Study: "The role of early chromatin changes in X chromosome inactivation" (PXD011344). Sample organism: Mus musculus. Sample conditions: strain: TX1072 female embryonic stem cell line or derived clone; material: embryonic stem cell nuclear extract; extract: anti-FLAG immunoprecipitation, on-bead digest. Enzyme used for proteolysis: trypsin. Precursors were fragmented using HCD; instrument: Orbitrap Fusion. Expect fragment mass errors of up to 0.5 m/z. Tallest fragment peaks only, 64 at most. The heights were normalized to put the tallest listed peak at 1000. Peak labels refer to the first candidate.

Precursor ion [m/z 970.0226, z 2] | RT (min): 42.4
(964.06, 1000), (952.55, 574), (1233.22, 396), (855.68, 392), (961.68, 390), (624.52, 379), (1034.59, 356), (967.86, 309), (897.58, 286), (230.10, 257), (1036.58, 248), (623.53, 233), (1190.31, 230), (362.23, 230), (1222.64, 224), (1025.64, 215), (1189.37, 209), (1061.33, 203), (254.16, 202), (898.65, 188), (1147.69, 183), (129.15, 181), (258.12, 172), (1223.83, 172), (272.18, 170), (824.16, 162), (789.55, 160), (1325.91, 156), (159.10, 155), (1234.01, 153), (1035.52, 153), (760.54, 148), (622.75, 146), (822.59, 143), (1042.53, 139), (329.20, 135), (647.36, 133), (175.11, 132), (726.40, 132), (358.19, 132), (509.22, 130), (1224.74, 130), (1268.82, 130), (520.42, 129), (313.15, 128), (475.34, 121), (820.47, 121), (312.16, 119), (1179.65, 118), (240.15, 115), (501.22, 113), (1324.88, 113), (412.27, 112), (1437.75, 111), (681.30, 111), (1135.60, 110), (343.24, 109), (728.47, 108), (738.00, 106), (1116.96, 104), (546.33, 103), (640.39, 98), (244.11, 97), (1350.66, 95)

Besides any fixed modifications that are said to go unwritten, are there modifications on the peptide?
Modifications to report: none.

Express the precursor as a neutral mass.
1938.031 Da; that is (m/z − 1.00728) times 2.

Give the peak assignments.
y(3) +SQK 362.23 | y(4) +L 475.34 | y(5) +A 546.33 | y(6) +T 647.36 | y(7) +L 760.54 | y(8) +H 897.58 | y(9) +H 1034.59 | y(10) +I 1147.69 | y(15)++ 855.68 | b(2) +TQ 230.10 | b(9) 1042.53 | b(10) +H 1179.65 | b(14)++ 789.55 | y(1)-H2O 129.15 | y(2)-NH3 258.12 | y(8) M+1 898.65 | y(9) M+1 1035.52

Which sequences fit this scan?
TQSTNFLIHHLTALSQK
Estimated confidence: 99%

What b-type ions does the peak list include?
b2, b9, b10 and b14.

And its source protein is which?
Unconventional myosin-IXa (Myo9a, Q8C170), residues 246 to 262.

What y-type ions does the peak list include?
y3, y4, y5, y6, y7, y8, y9, y10 and y15.

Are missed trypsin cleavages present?
None present.